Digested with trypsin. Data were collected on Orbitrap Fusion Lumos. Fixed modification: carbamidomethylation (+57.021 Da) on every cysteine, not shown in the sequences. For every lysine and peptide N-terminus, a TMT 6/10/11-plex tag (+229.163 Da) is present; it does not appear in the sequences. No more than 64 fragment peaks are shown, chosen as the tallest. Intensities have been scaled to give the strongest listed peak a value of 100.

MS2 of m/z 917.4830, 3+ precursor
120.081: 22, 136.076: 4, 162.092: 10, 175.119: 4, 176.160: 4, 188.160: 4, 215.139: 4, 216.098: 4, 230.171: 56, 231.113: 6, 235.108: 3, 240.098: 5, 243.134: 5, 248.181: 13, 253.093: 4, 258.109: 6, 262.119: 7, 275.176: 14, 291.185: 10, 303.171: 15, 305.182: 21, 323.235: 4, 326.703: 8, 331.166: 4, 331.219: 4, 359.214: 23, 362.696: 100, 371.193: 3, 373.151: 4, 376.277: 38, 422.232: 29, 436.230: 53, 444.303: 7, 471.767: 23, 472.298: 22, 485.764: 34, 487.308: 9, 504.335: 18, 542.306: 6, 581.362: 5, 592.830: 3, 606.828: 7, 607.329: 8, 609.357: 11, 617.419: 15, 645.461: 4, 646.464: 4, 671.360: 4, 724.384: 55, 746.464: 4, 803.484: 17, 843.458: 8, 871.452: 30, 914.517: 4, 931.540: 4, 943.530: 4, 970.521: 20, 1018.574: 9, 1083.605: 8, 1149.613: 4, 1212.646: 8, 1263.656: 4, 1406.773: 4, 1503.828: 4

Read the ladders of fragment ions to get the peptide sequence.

A neutral mass of 2749.427 Da follows from the precursor at m/z 917.4830 with charge 3+.

Start at 19.018 (water plus a proton) and follow the y series from the C-terminus:
y1 376.277: +357.259 = K(+229.16)
y2 504.335: +128.058 = Q
y3 617.419: +113.084 = L/I
y4 746.464: +129.045 = E
y5 803.484: +57.020 = G
y6 931.540: +128.056 = Q
y7 1018.574: +87.034 = S
y8 1149.613: +131.039 = M
y9 1263.656: +114.043 = N
Subtracting the last y ion from MH+: 1486.78 = an unassigned stretch

b-ion ladder, read starting at the N-terminus, from a single proton (1.007):
b1 359.214: +358.207 = E with the terminal +229.16
b2 472.298: +113.084 = L/I
b3 609.357: +137.059 = H
b4 724.384: +115.027 = D
b5 871.452: +147.068 = F
b6 970.521: +99.069 = V
b7 1083.605: +113.084 = L/I
b8 1212.646: +129.041 = E

From b 1212.646, y 1263.656 and the neutral mass: 275.14 = a gap consistent with F + Q

These steps get as far as ELHDFVLE{275.14}NMSQGELQK, leaving the gaps open. Read L as L or I.

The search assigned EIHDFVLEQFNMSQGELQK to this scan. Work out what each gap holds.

275.14 Da is QF, whose residues add up to 275.127.
Total: 2749.415 Da calculated, 2749.427 Da from the precursor.

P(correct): 0.99
Labelled peaks: immonium F (120.081); internal LE-CO (215.139); internal SQ (216.098); tag ion (230.171); internal EQ-H2O (240.098); internal LE (243.134); internal HD (253.093); internal EQ (258.109); internal FN (262.119); b3++ (305.182); a1 (331.219); b1 (359.214); b4++ (362.696); internal LEQ (371.193); y1 (376.277); b5++ (436.230); a2 (444.303); b2 (472.298); b6++ (485.764); y2-NH3 (487.308); y2 (504.335); b7++ (542.306); a3 (581.362); b8++ (606.828); b8++ 13C (607.329); b3 (609.357); y3 (617.419); b4 (724.384); y4 (746.464); y5 (803.484); a5 (843.458); b5 (871.452); y6-NH3 (914.517); y6 (931.540); b6 (970.521); y7 (1018.574); b7 (1083.605); y8 (1149.613); b8 (1212.646); y9 (1263.656)